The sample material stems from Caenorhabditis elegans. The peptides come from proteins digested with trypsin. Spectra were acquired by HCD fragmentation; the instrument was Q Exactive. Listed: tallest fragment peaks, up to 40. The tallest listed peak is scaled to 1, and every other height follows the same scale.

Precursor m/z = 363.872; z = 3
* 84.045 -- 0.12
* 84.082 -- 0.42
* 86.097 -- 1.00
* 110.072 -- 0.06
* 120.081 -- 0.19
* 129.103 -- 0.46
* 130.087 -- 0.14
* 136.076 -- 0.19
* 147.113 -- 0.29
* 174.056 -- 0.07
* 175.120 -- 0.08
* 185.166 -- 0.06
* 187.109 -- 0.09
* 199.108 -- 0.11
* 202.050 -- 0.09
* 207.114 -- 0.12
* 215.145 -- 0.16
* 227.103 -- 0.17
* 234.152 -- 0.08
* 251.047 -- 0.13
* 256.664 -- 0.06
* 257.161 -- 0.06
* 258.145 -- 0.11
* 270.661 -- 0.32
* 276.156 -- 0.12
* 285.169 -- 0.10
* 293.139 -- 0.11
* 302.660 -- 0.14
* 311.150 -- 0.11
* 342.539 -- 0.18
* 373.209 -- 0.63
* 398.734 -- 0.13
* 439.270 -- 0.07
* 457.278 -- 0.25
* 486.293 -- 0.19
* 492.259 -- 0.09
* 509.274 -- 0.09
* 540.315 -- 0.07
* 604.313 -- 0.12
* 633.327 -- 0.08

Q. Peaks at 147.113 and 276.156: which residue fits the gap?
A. The residue matching the gap of 129.043 is glutamate (E), residue mass 129.043.

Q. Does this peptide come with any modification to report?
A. Yes, the peptide bears oxidation on M6.

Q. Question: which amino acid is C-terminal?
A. K, lysine.

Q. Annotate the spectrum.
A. y1 +K = 147.113, y2 +E = 276.156, y3 +P = 373.209, y3++ = 187.109, y4 +L = 486.293, y5 +M[Oxidation] = 633.327, b5 = 457.278, b6 +M[Oxidation] = 604.313, b6++ = 302.660, y1-H2O = 129.103, y1-NH3 = 130.087, y2-H2O = 258.145, b5-H2O = 439.270, b6-CH4SO = 540.315, prec-CH4SO+++ = 342.539, int PE-CO = 199.108, int PE = 227.103, E-H2O immonium = 84.045, K-NH3 immonium = 84.082, L/I immonium = 86.097

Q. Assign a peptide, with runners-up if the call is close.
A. TKGGIM[Oxidation]LPEK
Chance of being right: 99%
Other contenders: nothing close

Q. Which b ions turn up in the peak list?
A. b5 and b6.